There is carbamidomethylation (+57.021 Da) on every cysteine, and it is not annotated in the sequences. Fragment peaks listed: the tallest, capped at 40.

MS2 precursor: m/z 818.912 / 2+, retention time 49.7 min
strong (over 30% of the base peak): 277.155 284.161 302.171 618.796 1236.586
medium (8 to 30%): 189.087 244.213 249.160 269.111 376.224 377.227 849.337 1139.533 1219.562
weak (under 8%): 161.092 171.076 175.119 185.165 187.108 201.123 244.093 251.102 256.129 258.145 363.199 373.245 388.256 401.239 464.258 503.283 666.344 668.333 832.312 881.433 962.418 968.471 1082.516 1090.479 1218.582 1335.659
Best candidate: TSIVPGNSNTYDIQK [confident]
Modifications: none | Molecular formula: C70H113N19O26 | Calculated mass: 1635.8104 Da | Intensity explained: 67% | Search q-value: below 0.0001 | From protein: Uncharacterized protein (EHI_068670, C4LU57) | Protein's organism: Entamoeba histolytica | Measured neutral mass: 1635.809 Da
Explained peaks: [(161.092, "a2"), (171.076, "b2-H2O"), (189.087, "b2"), (201.123, "int SI"), (258.145, "y2-NH3"), (284.161, "b3-H2O"), (302.171, "b3"), (373.245, "a4"), (388.256, "y3"), (401.239, "b4"), (503.283, "y4"), (618.796, "y11²⁺"), (666.344, "y5"), (668.333, "y12²⁺"), (881.433, "y7"), (968.471, "y8"), (1082.516, "y9"), (1139.533, "y10"), (1218.582, "y11-H2O"), (1219.562, "y11-NH3"), (1236.586, "y11"), (1335.659, "y12")]

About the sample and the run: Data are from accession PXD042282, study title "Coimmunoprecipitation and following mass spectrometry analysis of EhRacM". The sample under study is from Entamoeba histolytica HM-1:IMSS. Recorded for this sample: strain: HM-1:IMSS; material: trophozoites; genotype: empty vector (pEhEx-HA mock); treatment: DSP crosslinking; medium: BIS medium; extract: anti-HA co-immunoprecipitation eluate. The protein sample was treated with trypsin for digestion. The instrument was Orbitrap Fusion Lumos.